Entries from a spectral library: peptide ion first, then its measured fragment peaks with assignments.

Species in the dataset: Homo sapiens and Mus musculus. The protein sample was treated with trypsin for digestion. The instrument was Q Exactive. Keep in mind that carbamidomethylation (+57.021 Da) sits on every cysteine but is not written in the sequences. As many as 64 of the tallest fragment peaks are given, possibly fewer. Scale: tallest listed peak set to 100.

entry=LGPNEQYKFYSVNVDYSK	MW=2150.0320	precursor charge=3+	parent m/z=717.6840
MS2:
178.053|100.0
210.025|65.6
129.102|52.0 y1-H2O
136.075|46.8 immonium Y
120.081|37.9 immonium F
276.018|31.8
725.345|25.1 y6
911.452|24.0 y8
397.207|23.6 y3
147.113|20.1 y1
1019.982|19.9 y17²⁺ isotope
512.233|18.8 y4
144.047|18.0
160.043|17.2
1074.511|16.1 y9
234.144|14.7 y2
1019.486|14.5 y17²⁺
212.103|13.9
176.019|13.2
101.071|13.2 immonium Q
212.040|13.1
699.011|12.7
988.530|12.4
943.439|12.0
130.086|11.8 y1-NH3
175.119|11.5
824.409|10.8 y7
661.651|9.6
294.028|9.5
1059.564|9.2
171.113|9.1 b2
143.118|9.0 a2
1221.567|8.9 y10
214.119|8.9
283.143|8.7
611.298|8.5 y5
127.086|7.9
991.484|7.4
616.380|6.0
186.123|4.7
232.140|4.7
708.323|4.6 y6-NH3
244.092|4.6
180.048|4.4
159.112|4.4
110.071|4.4
292.164|4.3
697.016|4.1
155.081|4.0
661.308|3.9
192.015|3.8
184.108|3.8
760.355|3.8
231.113|3.7
269.123|3.7 internal GPN
102.055|3.7 immonium E
660.984|3.6 y16³⁺
301.149|3.6 internal SVN
187.108|3.5
115.087|3.5
341.144|3.5 internal PNE
337.069|3.4
494.224|3.3 b5-NH3
617.368|3.3
$$$$
Certainty: confident, 99%

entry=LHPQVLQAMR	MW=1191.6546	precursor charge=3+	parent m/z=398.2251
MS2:
505.253|100.0 y4
175.118|64.6 y1
251.149|58.8 b2
325.186|58.6 internal PQV
226.118|56.8 internal PQ
377.195|56.7 y3
575.328|40.6 b5
476.259|40.4 b4
488.227|36.7 y4-NH3
120.081|24.5
475.737|24.5
618.338|22.4 y5
101.071|22.4 immonium Q
129.102|21.8
110.071|19.1 immonium H
147.112|17.2
104.053|17.2 immonium M
136.076|16.8
306.157|14.8 y2
158.092|13.9 y1-NH3
234.122|13.9
487.242|13.8 y4-H2O
289.133|12.3 y2-NH3
130.086|11.6
217.117|11.2
115.087|10.0
112.087|9.8 immonium R-NH3
297.190|9.1
547.266|9.1
166.060|9.1
244.126|9.1
223.155|8.6 a2
547.335|8.3 a5
274.170|8.2
116.070|7.4
344.689|7.3
249.041|7.2
143.117|6.8
522.207|6.4
182.092|6.2
717.404|6.1 y6
261.660|5.9
155.081|5.7
688.412|5.6 b6
102.055|5.6
438.270|5.4 internal PQVL
563.327|5.4
583.302|5.4
556.283|5.1
178.053|5.1
200.103|3.2 internal QA
265.657|3.2
129.065|3.1
215.139|3.0
288.201|3.0
242.149|2.9 internal LQ
360.170|2.9 y3-NH3
185.164|2.8
213.003|2.8
185.128|2.7
367.836|2.7
198.123|2.7 internal PQ-CO
175.089|2.7
238.634|2.6 b4²⁺
$$$$
Certainty: confident, 99%

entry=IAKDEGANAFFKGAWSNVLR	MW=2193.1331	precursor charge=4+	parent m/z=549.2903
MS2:
129.102|100.0
120.081|70.5 immonium F
185.164|62.0
178.053|52.6
210.025|47.7
718.373|43.8
717.871|42.1
902.480|39.5 y8
159.091|37.9 immonium W
227.102|33.3
175.118|32.4 y1
682.332|27.6
478.916|27.0
130.065|25.1
136.075|24.7
588.346|24.2 y5
501.313|22.5 y4
213.159|21.9
795.416|20.9
605.329|19.7
604.826|18.5
199.107|17.9
288.202|17.2 y2
581.287|16.8
589.340|16.6
212.102|16.0
669.347|15.5
515.792|15.2 y9²⁺
662.862|13.7 y11²⁺
685.348|12.9 b7
774.415|12.6 y6
276.169|12.4
387.270|10.8 y3
589.827|10.7
1095.552|10.4
160.042|10.2
157.133|9.9 a2
1030.574|9.9 y9
455.212|9.7
845.458|9.7 y7
215.138|9.0
116.070|8.6
158.092|8.5 y1-NH3
102.055|8.4 immonium E
176.020|8.3
319.109|8.3
640.332|8.3
526.273|8.1
201.122|7.7
639.355|7.5
491.268|7.1
202.081|7.1
212.040|7.1
185.128|7.1 b2
698.879|7.0
147.112|7.0
200.138|6.9
110.071|6.9
501.234|6.8
472.913|6.6
490.769|6.6
244.165|6.6
170.059|6.4
660.841|5.8
$$$$
Certainty: confident, 99%

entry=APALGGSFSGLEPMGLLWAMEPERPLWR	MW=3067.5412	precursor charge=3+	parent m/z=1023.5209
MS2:
240.133|100.0 b3
169.097|89.3 b2
992.009|78.2 y16²⁺ isotope
1185.099|63.8
1358.659|60.4 y24²⁺
991.509|54.5 y16²⁺
141.102|51.0 a2
325.222|39.2 a4
1258.635|38.9 y21²⁺ isotope
1184.602|37.5 b13
1141.083|33.6 y19²⁺
282.180|30.0 internal PAL
1056.529|28.2 y17²⁺ isotope
1451.220|24.4
1330.162|24.2 y23²⁺
353.217|23.2 b4
1258.142|21.6 y21²⁺
1056.030|19.0 y17²⁺
175.118|19.0 y1
1301.654|16.3 y22²⁺
1000.177|15.6 y27³⁺ isotope
297.154|13.8
953.528|12.7 y7
1450.736|11.9 y26²⁺
120.081|11.6 immonium F
1415.209|11.3 y25²⁺
1112.574|10.7 y18²⁺
571.335|10.6 y4
382.244|10.3 a5
136.076|10.0
222.123|9.8 b3-H2O
339.201|9.0 internal PALG
554.292|8.8 b7
727.435|8.3 y5
467.260|8.2 b6
536.281|8.0 b7-H2O
999.846|7.5 y27³⁺
410.238|7.5 b5
1350.170|7.0 y24-NH3²⁺
1350.648|7.0
283.142|6.8
477.268|6.8 y7²⁺
936.510|6.6 y7-NH3
186.123|6.4
736.373|5.8
439.266|5.8 a6
877.465|5.4 y14²⁺
115.086|5.2
399.206|5.0 internal PMGL
683.348|4.9 b8-H2O
244.165|4.9
157.132|4.8
701.365|4.7 b8
212.138|4.7 a3
364.220|4.7 y5²⁺
1047.020|4.5 y17-H2O²⁺
354.175|4.4
171.112|4.3 internal LG
1087.536|4.3 b12
1349.648|4.2 y24-H2O²⁺
792.410|4.2 y12²⁺
396.224|4.1 internal PALGG
1322.147|4.1
937.493|4.1
$$$$
Certainty: confident, 99%

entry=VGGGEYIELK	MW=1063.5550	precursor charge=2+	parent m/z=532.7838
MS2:
129.102|100.0 a2
965.493|84.1 y9
136.075|67.8 immonium Y
120.081|64.5
178.053|52.4
147.112|51.7 y1
110.071|50.3
157.097|50.2 b2
210.024|46.7
175.118|34.3
389.242|33.8 y3
260.040|33.3
116.071|31.8
231.025|30.4
130.086|26.9 y1-NH3
908.469|25.7 y8
251.149|25.7
260.196|25.0 y2
102.055|25.0 immonium E
160.043|24.9
665.387|24.2 y5
502.320|22.2 y4
239.094|22.0
549.313|21.1
176.019|20.8
504.277|20.6
307.970|20.2
371.228|19.3 y3-H2O
223.155|16.7
735.333|16.6
226.118|15.6
215.139|15.5
169.133|14.4
249.122|13.9
244.127|12.3
201.123|9.4
851.449|9.1 y7
189.087|9.0
299.060|8.8
464.177|8.8
233.130|8.5
167.055|8.3
237.123|8.2
351.050|8.0
217.117|7.9
706.296|7.5
207.113|7.4
132.077|7.4
217.082|7.2
115.050|7.1
439.731|6.9
143.118|6.9
159.076|6.9
244.091|6.9 internal GGE
159.091|6.9
103.022|6.8
197.128|6.8
577.259|6.7
514.010|6.6
688.396|6.6
831.448|6.4
781.399|6.3
790.390|6.3
550.323|6.3
$$$$
Certainty: confident, 99%